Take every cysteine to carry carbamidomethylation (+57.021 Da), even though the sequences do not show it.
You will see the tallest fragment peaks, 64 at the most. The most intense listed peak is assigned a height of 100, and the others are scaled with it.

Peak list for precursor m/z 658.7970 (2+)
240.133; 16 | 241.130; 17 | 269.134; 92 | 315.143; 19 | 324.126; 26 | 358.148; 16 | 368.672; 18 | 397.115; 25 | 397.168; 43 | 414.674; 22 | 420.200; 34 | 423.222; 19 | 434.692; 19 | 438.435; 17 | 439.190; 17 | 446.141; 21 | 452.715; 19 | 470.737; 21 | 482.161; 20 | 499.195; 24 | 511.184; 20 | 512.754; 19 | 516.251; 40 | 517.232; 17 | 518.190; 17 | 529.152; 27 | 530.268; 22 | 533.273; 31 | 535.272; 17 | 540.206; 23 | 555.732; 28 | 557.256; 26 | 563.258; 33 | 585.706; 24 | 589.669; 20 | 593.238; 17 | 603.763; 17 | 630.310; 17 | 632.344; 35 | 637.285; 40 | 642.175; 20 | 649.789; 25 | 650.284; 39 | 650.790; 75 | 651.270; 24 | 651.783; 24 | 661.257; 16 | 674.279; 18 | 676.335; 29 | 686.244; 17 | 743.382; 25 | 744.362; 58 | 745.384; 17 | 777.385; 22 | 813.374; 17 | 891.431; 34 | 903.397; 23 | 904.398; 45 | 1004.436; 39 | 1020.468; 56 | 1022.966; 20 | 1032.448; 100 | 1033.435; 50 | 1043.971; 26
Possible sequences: no peptide assigned

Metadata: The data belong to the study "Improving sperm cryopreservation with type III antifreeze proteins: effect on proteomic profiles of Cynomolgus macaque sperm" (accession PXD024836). Sample details: organism: Macaca fascicularis; material: sperm. The enzyme used for digestion was trypsin. Measurements were performed with timsTOF Pro as the instrument.